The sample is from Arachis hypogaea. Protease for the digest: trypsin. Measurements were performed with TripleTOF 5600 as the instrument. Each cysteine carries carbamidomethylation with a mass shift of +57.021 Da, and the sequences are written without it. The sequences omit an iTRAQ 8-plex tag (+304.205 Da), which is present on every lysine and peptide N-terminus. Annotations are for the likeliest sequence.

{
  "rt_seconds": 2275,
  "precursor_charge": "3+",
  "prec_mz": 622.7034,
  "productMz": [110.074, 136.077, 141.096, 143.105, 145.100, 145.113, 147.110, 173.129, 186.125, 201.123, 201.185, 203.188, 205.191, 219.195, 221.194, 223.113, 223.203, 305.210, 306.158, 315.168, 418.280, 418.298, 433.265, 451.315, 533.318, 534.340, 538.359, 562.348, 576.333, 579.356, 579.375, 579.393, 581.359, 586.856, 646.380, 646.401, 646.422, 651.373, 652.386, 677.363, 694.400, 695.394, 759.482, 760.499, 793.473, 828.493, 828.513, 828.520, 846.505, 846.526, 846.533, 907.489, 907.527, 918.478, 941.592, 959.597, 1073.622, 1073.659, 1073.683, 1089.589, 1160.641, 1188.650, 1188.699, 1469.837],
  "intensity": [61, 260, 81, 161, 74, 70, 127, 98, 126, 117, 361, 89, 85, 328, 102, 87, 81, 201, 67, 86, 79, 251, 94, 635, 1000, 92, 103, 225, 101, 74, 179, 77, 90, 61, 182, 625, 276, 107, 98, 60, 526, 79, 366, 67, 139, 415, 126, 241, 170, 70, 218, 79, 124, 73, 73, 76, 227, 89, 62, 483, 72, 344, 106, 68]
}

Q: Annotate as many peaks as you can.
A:
y1 +K 451.315
y2 +Q 579.375
y3 +D 694.400
y4 +V 793.473
y5 +N 907.527
b1 +I 418.298
b2 +D 533.318
b3 +I 646.401
b4 +I 759.482
b5 +S 846.526
b6 +I 959.597
b7 +N 1073.659
y2-NH3 562.348
b5-H2O 828.513
b6-H2O 941.592
whole tag 305.210

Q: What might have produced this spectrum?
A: IDIISINVDQK
Estimated confidence: 99%

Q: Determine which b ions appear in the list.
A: b1, b2, b3, b4, b5, b6 and b7.